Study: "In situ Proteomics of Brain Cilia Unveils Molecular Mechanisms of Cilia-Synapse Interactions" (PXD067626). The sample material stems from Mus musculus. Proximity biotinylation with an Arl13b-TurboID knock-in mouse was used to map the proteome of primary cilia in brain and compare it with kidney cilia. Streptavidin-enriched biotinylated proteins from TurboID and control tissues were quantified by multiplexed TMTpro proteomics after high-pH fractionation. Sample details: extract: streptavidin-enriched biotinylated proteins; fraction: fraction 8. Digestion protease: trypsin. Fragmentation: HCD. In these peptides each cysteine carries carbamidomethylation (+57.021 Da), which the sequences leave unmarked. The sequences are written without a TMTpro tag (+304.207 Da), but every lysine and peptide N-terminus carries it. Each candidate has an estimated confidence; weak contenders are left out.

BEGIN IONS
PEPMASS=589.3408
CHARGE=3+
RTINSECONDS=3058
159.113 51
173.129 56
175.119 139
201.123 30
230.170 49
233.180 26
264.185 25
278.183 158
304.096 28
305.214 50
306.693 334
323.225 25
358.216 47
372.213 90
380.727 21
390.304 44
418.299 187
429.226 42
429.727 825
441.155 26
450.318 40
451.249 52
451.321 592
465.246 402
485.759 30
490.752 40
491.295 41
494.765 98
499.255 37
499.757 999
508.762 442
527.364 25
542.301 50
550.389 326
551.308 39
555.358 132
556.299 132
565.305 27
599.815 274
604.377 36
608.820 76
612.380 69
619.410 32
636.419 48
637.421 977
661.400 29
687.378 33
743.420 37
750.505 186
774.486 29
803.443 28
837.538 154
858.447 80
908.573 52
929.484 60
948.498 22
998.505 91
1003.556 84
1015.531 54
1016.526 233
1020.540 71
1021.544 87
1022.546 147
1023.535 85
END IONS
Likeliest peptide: IHGMDASISVK
P(correct): 99%
PTMs: only the fixed ones
Elemental formula: C65[13C]14H134N16[15N]4O22S
Monoisotopic mass: 1765.0053 Da
Precursor error: -2.7 ppm
Share of listed intensity explained: 82%
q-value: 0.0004
Protein match: Intermembrane lipid transfer protein VPS13C (Vps13c, Q8BX70)
Protein positions: 1621-1631
Species: Mus musculus
Neutral mass: 1765.001 Da
Fragment ions:
451.321  y1 +K
550.389  y2 +V
637.421  y3 +S
750.505  y4 +I
837.538  y5 +S
908.573  y6 +A
418.299  b1 +I
555.358  b2 +H
278.183  b2++
612.380  b3 +G
306.693  b3++
743.420  b4 +M
372.213  b4++
858.447  b5 +D
429.727  b5++
929.484  b6 +A
465.246  b6++
1016.526  b7 +S
508.762  b7++
565.305  b8++ +I
608.820  b9++ +S
619.410  y3-H2O
998.505  b7-H2O
499.757  b7-H2O++
556.299  b8-H2O++
599.815  b9-H2O++
390.304  a1
527.364  a2
173.129  int(SI-CO)
201.123  int(SI)
304.096  int(GMD)
441.155  int(HGMD)
305.214  cleaved tag